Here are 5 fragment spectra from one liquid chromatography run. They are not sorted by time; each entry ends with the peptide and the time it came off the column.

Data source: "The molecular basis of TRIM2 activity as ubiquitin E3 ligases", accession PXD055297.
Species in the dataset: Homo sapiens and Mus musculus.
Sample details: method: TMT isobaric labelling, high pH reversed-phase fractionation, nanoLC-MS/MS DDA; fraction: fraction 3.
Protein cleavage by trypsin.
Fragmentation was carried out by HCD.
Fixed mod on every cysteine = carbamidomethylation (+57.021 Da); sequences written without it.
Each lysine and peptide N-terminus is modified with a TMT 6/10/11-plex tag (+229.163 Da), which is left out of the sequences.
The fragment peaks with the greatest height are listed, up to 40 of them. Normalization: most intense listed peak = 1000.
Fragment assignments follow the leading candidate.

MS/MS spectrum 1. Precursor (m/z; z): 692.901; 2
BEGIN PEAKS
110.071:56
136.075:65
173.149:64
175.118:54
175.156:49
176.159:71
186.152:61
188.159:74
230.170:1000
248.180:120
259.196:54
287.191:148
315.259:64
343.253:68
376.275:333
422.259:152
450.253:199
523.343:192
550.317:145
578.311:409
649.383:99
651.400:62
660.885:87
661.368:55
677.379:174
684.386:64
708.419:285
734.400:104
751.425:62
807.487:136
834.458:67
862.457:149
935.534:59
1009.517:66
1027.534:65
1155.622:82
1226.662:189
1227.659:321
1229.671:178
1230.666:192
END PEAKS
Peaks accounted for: 136.075 -> Y immonium, 230.170 -> intact tag, 259.196 -> a1+, 287.191 -> b1+, 376.275 -> y1+, 422.259 -> a2+, 450.253 -> b2+, 523.343 -> y2+, 550.317 -> a3+, 578.311 -> b3+, 649.383 -> a4+, 651.400 -> y3+, 677.379 -> b4+, 684.386 -> precursor-NH3++, 708.419 -> y4+, 734.400 -> b5+, 807.487 -> y5+, 834.458 -> a6+, 862.457 -> b6+, 1009.517 -> b7+
ID: GYQVGQFK
Est. probability: 0.99
Other contenders: none
Elution time: 48.7 minutes

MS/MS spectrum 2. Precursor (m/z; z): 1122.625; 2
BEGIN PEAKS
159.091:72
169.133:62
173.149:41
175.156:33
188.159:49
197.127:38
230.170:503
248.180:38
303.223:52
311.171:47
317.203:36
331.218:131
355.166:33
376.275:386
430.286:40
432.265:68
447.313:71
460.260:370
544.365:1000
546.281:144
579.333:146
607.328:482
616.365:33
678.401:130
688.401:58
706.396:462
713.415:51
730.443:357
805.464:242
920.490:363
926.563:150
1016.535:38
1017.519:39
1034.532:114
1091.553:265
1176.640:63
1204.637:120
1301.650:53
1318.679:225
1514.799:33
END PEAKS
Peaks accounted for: 159.091 -> W immonium, 169.133 -> internal PV-CO, 197.127 -> internal PV, 230.170 -> intact tag, 303.223 -> a1+, 311.171 -> internal NPV, 331.218 -> b1+, 376.275 -> y1+, 430.286 -> y2-NH3+, 432.265 -> a2+, 447.313 -> y2+, 460.260 -> b2+, 544.365 -> y3+, 579.333 -> a3+, 607.328 -> b3+, 678.401 -> a4+, 706.396 -> b4+, 713.415 -> y4-NH3+, 730.443 -> y4+, 805.464 -> b5+, 920.490 -> b6+, 926.563 -> y6+, 1034.532 -> b7+, 1091.553 -> b8+, 1176.640 -> a9+, 1204.637 -> b9+, 1301.650 -> b10-NH3+, 1318.679 -> b10+, 1514.799 -> b12+
ID: TEFVVDNGLNPVWPAK
Est. probability: 0.99
Other contenders: none
Elution time: 85.3 minutes

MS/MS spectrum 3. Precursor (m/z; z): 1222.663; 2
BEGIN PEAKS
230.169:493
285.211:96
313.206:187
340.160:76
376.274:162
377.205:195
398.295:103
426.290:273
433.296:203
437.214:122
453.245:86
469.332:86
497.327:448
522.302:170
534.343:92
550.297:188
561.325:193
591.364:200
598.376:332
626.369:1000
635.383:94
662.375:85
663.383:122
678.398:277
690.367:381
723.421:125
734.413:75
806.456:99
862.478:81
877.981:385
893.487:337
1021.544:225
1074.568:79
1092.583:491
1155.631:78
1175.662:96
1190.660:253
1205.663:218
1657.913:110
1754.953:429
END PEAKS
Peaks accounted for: 230.169 -> intact tag, 340.160 -> internal PQN, 376.274 -> y1+, 377.205 -> b1+, 426.290 -> b2-CH4SO+, 433.296 -> y2+, 437.214 -> internal PPQN, 453.245 -> internal PQNL, 497.327 -> b3-CH4SO+, 534.343 -> y3+, 550.297 -> internal PPQNL, 561.325 -> b3+, 591.364 -> y4+, 626.369 -> b4-CH4SO+, 662.375 -> a4+, 663.383 -> internal PPQNLI, 678.398 -> y5+, 690.367 -> b4+, 723.421 -> b5-CH4SO+, 806.456 -> y6+, 877.981 -> y15++, 893.487 -> y7+, 1021.544 -> y8+, 1074.568 -> y9-H2O+, 1092.583 -> y9+, 1175.662 -> b9-CH4SO+, 1190.660 -> precursor-CH4SO++, 1205.663 -> y10+, 1657.913 -> y14+, 1754.953 -> y15+
ID: M[+15.9949]LAEPPQNLIAQSQSGTGK
Est. probability: 0.99
Other contenders: none
Elution time: 59.5 minutes

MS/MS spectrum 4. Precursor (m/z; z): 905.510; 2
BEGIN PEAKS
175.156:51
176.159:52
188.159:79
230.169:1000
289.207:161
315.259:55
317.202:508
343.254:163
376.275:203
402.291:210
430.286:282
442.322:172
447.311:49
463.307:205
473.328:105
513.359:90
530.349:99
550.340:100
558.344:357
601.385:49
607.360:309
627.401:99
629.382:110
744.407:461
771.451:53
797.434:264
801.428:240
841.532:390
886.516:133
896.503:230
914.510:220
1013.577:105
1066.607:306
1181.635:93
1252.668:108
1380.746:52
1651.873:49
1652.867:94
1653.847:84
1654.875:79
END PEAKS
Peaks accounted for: 230.169 -> intact tag, 289.207 -> a1+, 317.202 -> b1+, 376.275 -> y1+, 402.291 -> a2+, 430.286 -> b2+, 463.307 -> y2+, 530.349 -> a3+, 550.340 -> y3+, 558.344 -> b3+, 601.385 -> a4+, 607.360 -> y4+, 629.382 -> b4+, 744.407 -> b5+, 797.434 -> y5+, 801.428 -> b6+, 886.516 -> a7+, 896.503 -> y6+, 914.510 -> b7+, 1013.577 -> b8+, 1066.607 -> y8+, 1181.635 -> y9+, 1252.668 -> y10+
ID: SIQADGLVW[+3.9949]GSSK
Est. probability: 0.90
Other contenders: none
Elution time: 58.7 minutes

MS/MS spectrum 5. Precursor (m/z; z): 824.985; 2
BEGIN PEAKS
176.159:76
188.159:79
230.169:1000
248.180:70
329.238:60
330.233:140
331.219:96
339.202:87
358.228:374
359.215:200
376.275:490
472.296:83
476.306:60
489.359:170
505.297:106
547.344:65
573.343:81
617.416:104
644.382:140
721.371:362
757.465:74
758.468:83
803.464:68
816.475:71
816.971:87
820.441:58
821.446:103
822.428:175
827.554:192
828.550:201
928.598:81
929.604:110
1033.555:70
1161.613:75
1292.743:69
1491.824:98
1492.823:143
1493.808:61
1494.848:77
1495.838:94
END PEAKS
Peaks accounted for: 230.169 -> intact tag, 330.233 -> a1+, 339.202 -> internal PLQ, 358.228 -> b1+, 376.275 -> y1+, 489.359 -> y2+, 505.297 -> b2+, 617.416 -> y3+, 721.371 -> b4+, 816.475 -> precursor-NH3++, 816.971 -> precursor-NH3++ M+1, 827.554 -> y5+, 828.550 -> y5+ M+1, 928.598 -> y6+
ID: QFTDTPLQIK
Est. probability: 0.99
Other contenders: none
Elution time: 65.6 minutes